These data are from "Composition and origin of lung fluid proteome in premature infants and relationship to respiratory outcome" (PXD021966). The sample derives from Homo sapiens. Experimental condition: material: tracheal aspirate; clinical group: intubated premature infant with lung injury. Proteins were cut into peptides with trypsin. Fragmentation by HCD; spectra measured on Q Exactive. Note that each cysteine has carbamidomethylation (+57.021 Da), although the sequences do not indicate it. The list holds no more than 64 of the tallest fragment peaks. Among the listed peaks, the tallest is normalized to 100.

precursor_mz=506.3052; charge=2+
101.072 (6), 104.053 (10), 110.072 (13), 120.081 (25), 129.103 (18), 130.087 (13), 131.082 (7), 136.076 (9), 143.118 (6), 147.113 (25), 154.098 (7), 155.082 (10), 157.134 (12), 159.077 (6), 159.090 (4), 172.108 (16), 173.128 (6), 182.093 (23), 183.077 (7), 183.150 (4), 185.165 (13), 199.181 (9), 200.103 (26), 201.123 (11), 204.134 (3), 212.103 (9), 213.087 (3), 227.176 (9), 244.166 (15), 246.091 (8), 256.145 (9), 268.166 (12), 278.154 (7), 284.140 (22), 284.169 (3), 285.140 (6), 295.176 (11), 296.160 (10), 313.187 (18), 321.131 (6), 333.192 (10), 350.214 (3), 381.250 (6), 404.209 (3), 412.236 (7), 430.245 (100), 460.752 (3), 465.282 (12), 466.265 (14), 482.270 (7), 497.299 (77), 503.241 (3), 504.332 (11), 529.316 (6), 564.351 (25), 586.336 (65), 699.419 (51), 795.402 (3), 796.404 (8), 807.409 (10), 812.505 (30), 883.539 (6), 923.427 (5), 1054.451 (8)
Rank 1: QAILGVPWK (0.99)
Modifications: none
Chemical formula: C49H78N12O11
Theoretical neutral mass: 1010.5913 Da
Explained intensity: 69%
Backbone bonds with an ion: 8 of 8
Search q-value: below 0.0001
Protein: Angiotensinogen (AGT, P01019)
Taxon: Homo sapiens
Residues the ladder does not order: none
Explained peaks: 430.245: y3+ | 497.299: precursor-H2O++ | 586.336: y5+ | 699.419: y6+ | 812.505: y7+ | 200.103: b2+ | 147.113: y1+ | 564.351: b6-H2O+ | 182.093: b2-H2O+ | 284.140: int. PW | 313.187: b3+ | 129.103: y1-H2O+ | 172.108: a2+ | 466.265: b5-NH3+ | 130.087: y1-NH3+ | 465.282: b5-H2O+ | 295.176: b3-H2O+ | 296.160: b3-NH3+ | 333.192: y2+ | 256.145: int. PW-CO | 199.181: int. IL-CO | 227.176: int. IL | 412.236: y3-H2O+ | 183.077: b2-NH3+ | 883.539: y8+ | 101.072: a1+ | 529.316: y4+ | 159.090: immonium W | 350.214: y6++